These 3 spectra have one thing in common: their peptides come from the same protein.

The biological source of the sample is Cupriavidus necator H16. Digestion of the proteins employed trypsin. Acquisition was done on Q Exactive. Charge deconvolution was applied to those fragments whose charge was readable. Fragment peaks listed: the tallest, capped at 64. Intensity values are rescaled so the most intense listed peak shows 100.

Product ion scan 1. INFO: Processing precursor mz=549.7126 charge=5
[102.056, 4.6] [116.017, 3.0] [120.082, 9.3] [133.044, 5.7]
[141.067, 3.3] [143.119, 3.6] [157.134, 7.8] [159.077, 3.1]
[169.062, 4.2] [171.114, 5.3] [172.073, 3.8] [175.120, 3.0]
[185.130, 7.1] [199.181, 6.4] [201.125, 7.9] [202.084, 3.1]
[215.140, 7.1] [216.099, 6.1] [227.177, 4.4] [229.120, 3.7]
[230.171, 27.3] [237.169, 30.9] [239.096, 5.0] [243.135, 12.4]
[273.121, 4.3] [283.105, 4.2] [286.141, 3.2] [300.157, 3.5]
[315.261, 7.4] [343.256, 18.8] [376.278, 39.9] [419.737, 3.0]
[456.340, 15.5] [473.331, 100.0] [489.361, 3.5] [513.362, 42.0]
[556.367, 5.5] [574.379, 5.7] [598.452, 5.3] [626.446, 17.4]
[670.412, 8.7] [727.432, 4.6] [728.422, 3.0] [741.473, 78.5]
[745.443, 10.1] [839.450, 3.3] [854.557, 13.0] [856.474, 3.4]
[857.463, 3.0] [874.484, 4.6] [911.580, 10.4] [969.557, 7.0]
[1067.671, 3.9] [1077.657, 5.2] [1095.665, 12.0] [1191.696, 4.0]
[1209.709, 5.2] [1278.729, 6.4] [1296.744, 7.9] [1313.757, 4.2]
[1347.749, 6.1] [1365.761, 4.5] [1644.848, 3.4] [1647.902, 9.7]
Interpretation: [TMT6plex]-IIGIDLGTTNSC[Carbamidomethyl]VAILEGNTPK[TMT6plex] [0.99]
Fragment ions: 376.278 [y1] | 473.331 [y2] | 237.169 [y2++] | 574.379 [y3] | 745.443 [y5] | 874.484 [y6] | 343.256 [b1] | 456.340 [b2] | 513.362 [b3] | 626.446 [b4] | 741.473 [b5] | 854.557 [b6] | 911.580 [b7] | 556.367 [y3-H2O] | 670.412 [y4-H2O] | 727.432 [y5-H2O] | 728.422 [y5-NH3] | 856.474 [y6-H2O] | 857.463 [y6-NH3] | 969.557 [y7-H2O] | 1095.665 [b9-H2O] | 1209.709 [b10-H2O] | 1296.744 [b11-H2O] | 315.261 [a1] | 598.452 [a4] | 141.067 [internal GT-H2O] | 143.119 [internal IG-CO] | 157.134 [internal AI-CO] | 159.077 [internal GT] | 171.114 [internal IG] | 172.073 [internal GN] | 185.130 [internal AI] | 199.181 [internal IL-CO] | 201.125 [internal ID-CO] | 202.084 [internal NS] | 215.140 [internal LE-CO] | 216.099 [internal TN] | 227.177 [internal IL] | 229.120 [internal ID] | 243.135 [internal LE] | 273.121 [internal GNT] | 286.141 [internal GID] | 300.157 [internal LEG] | 102.056 [imm(E)] | 133.044 [imm(C(cam))] | 230.171 [cleaved tag]

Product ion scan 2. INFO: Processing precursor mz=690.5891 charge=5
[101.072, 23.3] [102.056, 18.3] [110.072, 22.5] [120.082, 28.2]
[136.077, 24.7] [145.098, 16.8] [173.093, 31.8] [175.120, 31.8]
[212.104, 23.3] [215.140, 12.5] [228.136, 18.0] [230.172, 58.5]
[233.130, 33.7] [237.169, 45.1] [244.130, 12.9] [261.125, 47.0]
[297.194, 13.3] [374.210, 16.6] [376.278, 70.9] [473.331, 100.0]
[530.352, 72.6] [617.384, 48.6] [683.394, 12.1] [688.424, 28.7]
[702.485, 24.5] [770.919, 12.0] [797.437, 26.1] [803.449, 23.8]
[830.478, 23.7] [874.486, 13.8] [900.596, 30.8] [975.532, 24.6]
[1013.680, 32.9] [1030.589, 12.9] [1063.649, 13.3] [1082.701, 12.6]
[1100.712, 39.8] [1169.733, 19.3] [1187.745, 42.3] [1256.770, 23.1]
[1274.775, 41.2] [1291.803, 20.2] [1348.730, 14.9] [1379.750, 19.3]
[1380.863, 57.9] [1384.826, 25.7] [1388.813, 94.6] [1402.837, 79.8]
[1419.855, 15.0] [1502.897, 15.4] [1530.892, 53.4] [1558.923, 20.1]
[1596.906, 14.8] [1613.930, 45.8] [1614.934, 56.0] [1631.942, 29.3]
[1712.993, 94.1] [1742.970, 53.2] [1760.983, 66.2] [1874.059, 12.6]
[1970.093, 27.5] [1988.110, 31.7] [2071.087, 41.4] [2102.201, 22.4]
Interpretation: [TMT6plex]-AK[TMT6plex]IELSSSQQTEINLPYITADASGPK[TMT6plex] [0.99]
Fragment ions: 376.278 [y1] | 473.331 [y2] | 237.169 [y2++] | 530.352 [y3] | 617.384 [y4] | 688.424 [y5] | 803.449 [y6] | 874.486 [y7] | 975.532 [y8] | 1348.730 [y11] | 900.596 [b4] | 1013.680 [b5] | 1100.712 [b6] | 1187.745 [b7] | 1274.775 [b8] | 1402.837 [b9] | 1530.892 [b10] | 1631.942 [b11] | 1760.983 [b12] | 1874.059 [b13] | 1988.110 [b14] | 1082.701 [b6-H2O] | 1169.733 [b7-H2O] | 1256.770 [b8-H2O] | 1384.826 [b9-H2O] | 1613.930 [b11-H2O] | 1742.970 [b12-H2O] | 1970.093 [b14-H2O] | 1502.897 [a10] | 145.098 [internal TA-CO] | 173.093 [internal TA] | 215.140 [internal IT] | 228.136 [internal IN] | 233.130 [internal PY-CO] | 261.125 [internal PY] | 374.210 [internal LPY] | 101.072 [imm(Q)] | 102.056 [imm(E)] | 136.077 [imm(Y)] | 230.172 [cleaved tag] | 1614.934 [b11-H2O iso1]

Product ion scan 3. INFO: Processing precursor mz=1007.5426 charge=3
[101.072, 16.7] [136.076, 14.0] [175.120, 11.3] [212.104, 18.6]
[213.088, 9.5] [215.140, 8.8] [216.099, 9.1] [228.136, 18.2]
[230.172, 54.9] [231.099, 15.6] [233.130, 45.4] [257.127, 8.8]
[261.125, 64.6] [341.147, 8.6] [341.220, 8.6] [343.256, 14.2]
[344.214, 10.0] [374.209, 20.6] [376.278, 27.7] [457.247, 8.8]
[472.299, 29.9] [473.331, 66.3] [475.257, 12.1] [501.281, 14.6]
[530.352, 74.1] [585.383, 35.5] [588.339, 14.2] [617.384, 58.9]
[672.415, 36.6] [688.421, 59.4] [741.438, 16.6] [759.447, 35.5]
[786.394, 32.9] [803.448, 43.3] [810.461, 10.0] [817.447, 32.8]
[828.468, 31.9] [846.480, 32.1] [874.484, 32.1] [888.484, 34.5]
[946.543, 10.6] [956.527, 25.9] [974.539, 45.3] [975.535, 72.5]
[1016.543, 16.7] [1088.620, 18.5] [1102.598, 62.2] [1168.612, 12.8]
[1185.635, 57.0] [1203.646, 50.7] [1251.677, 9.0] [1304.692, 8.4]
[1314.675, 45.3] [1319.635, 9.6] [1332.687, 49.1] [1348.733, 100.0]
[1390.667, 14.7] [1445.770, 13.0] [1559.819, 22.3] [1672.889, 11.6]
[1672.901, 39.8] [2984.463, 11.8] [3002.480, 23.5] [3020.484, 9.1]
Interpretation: [TMT6plex]-IELSSSQQTEINLPYITADASGPK[TMT6plex] [0.99]
Fragment ions: 376.278 [y1] | 473.331 [y2] | 530.352 [y3] | 617.384 [y4] | 688.421 [y5] | 803.448 [y6] | 874.484 [y7] | 975.535 [y8] | 1088.620 [y9] | 1251.677 [y10] | 1348.733 [y11] | 343.256 [b1] | 472.299 [b2] | 585.383 [b3] | 672.415 [b4] | 759.447 [b5] | 846.480 [b6] | 974.539 [b7] | 1102.598 [b8] | 1203.646 [b9] | 1332.687 [b10] | 1445.770 [b11] | 1559.819 [b12] | 1672.901 [b13] | 741.438 [b5-H2O] | 828.468 [b6-H2O] | 956.527 [b7-H2O] | 1185.635 [b9-H2O] | 1314.675 [b10-H2O] | 946.543 [a7] | 1304.692 [a10] | 213.088 [internal TE-H2O] | 215.140 [internal IT] | 216.099 [internal SQ] | 228.136 [internal IN] | 231.099 [internal TE] | 233.130 [internal PY-CO] | 257.127 [internal QQ] | 261.125 [internal PY] | 341.220 [internal INL] | 374.209 [internal LPY] | 475.257 [internal PYIT] | 101.072 [imm(Q)] | 136.076 [imm(Y)] | 230.172 [cleaved tag]

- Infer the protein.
  Chaperone protein DnaK (dnaK, Q0K757).

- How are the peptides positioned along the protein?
  IIGIDLGTTNSCVAILEGNTPK (4-25), AKIELSSSQQTEINLPYITADASGPK (270-295), IELSSSQQTEINLPYITADASGPK (272-295).

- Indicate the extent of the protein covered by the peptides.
  Residue count: 48 covered of 650 total (7%).